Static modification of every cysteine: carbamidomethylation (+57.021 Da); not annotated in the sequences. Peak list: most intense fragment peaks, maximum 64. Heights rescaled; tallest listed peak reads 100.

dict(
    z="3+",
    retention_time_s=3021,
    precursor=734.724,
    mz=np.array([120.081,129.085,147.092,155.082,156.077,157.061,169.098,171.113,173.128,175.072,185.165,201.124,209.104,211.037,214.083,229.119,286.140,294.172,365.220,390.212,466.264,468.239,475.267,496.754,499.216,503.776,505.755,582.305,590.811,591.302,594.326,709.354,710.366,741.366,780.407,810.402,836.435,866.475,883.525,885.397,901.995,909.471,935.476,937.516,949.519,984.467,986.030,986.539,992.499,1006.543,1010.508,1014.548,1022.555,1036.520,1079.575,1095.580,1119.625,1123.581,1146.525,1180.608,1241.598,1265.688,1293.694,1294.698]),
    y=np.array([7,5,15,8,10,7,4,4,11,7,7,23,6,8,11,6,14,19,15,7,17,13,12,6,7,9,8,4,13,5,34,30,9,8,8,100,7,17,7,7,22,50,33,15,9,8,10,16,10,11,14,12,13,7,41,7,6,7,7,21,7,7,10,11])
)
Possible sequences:
1) SSGPAANRPATIGLVTDGATAFK | secure
Monoisotopic mass: 2201.1440 Da; Share of listed intensity explained: 61%; Backbone bonds with an ion: 15 of 22; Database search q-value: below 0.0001; Organism: Brucella abortus; Order taken from the database: N7-R8, P9-T11, G18-A19, A21-K23
Ions assigned:
- immonium F, 120.08
- int. GP, 155.08
- b2-H2O, 157.06
- int. PA, 169.10
- int. IG, 171.11
- int. VT-CO, 173.13
- b2, 175.07
- int. VT, 201.12
- b3-H2O, 214.08
- y3, 365.22
- y4, 466.26
- b11-H2O++, 496.75
- b11++, 505.76
- b13++, 590.81
- y6, 594.33
- y7, 709.35
- b8, 741.37
- y8, 810.40
- y17++, 866.48
- y18++, 902.00
- y19++, 937.52
- y20++, 986.03
- y20++ iso1, 986.54
- b11-H2O, 992.50
- b11, 1010.51
- y21++, 1014.55
- y10, 1022.56
- y11, 1079.58
- b12, 1123.58
- b13, 1180.61
- b14, 1293.69
- b14 iso1, 1294.70

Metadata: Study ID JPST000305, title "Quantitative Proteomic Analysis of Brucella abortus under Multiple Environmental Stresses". The sample derives from Brucella abortus. Conditions of this sample: strain: 104-M; material: cells. Digested with trypsin. The mass spectrometer used for acquisition was Q Exactive.